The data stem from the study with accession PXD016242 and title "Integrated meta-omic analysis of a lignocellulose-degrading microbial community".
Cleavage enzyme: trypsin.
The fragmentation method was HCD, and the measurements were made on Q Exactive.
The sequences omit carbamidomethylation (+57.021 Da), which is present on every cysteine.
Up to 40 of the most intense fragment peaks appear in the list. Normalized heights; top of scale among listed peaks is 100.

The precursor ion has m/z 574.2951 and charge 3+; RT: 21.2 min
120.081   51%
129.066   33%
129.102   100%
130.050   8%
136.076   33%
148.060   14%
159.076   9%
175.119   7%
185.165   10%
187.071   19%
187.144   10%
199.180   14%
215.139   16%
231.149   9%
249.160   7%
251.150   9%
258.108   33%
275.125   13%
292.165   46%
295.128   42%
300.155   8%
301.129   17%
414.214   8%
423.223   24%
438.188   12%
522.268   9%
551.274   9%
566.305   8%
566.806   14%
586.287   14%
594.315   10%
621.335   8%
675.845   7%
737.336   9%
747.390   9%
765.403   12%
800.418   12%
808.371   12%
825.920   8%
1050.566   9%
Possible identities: unidentified
Observed mass: 1719.863 Da